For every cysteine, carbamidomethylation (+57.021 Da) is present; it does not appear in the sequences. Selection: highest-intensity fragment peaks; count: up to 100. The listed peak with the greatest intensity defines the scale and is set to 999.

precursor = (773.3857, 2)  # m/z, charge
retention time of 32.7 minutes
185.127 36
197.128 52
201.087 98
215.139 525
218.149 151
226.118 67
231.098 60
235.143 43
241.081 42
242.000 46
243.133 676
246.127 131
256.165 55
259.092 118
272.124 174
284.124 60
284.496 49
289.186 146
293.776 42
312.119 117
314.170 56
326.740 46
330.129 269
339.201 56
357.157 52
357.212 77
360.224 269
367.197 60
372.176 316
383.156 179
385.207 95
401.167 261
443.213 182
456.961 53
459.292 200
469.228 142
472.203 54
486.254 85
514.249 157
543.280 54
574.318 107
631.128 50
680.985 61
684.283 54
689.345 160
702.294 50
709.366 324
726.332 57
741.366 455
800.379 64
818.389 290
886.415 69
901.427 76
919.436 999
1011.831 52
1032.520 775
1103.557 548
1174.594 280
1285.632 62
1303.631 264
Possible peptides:
- IEEAALTEDDVAAAK (almost certain)
PTMs: none
Elemental formula: C65H108N16O27
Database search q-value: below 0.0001
Organism: Chaetomium thermophilum
Precursor neutral mass: 1544.757 Da
Interpreted peaks: int(AL) (185.13), int(EA) (201.09), a2 (215.14), y2 (218.15), int(TE) (231.10), int(EE-H2O) (241.08), b2 (243.13), int(AAL) (256.17), int(EE) (259.09), int(EAA) (272.12), y3 (289.19), int(EEA-H2O) (312.12), int(EEA) (330.13), int(AALT) (357.21), y4 (360.22), b3 (372.18), int(EAAL) (385.21), int(EEAA) (401.17), b4 (443.21), y5 (459.29), a5 (486.25), b5 (514.25), y11-H2O^2 (543.28), y6 (574.32), y7 (689.35), y8-H2O (800.38), y8 (818.39), y9-H2O (901.43), y9 (919.44), y10 (1032.52), y11 (1103.56), y12 (1174.59), y13-H2O (1285.63), y13 (1303.63)

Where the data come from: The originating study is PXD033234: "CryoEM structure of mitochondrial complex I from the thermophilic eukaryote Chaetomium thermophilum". The sample comes from Thermochaetoides thermophila. Sample details: material: purified mitochondrial complex I. For digestion, trypsin was used. The measurements used Orbitrap Fusion Lumos as the mass spectrometer and HCD for fragmentation.